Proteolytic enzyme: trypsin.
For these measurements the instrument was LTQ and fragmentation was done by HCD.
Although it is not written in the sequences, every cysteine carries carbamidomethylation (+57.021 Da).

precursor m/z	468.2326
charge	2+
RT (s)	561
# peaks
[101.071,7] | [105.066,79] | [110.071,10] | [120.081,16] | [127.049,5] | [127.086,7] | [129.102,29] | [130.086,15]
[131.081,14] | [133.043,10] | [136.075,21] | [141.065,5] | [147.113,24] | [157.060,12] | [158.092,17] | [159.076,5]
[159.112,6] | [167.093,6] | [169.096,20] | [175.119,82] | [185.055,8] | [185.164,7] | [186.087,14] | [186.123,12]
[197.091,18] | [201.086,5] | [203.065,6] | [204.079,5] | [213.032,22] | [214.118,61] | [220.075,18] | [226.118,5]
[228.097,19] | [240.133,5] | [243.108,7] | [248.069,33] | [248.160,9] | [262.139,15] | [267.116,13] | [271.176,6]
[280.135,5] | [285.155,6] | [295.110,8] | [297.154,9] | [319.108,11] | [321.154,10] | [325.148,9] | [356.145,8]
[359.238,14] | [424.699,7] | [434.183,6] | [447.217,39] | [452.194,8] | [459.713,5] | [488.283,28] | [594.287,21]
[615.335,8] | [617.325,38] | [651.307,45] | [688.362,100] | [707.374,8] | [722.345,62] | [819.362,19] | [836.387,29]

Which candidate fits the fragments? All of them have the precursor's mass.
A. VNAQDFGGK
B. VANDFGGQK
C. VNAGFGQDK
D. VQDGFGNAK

C
b and y ions matched to peaks: 6 for A, 4 for B, 9 for C and 3 for D.

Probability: 99%
Ions assigned:
- 147.11: y1+ +K
- 262.14: y2+ +D
- 447.22: y4+ +GQ
- 594.29: y5+ +F
- 651.31: y6+ +G
- 722.35: y7+ +A
- 836.39: y8+ +N
- 214.12: b2+ +VN
- 285.16: b3+ +A
- 129.10: y1-H2O+
- 130.09: y1-NH3+
- 819.36: y8-NH3+
- 197.09: b2-NH3+
- 325.15: b4-NH3+
- 186.12: a2+
- 243.11: internal NAG
- 101.07: imm. Q
- 120.08: imm. F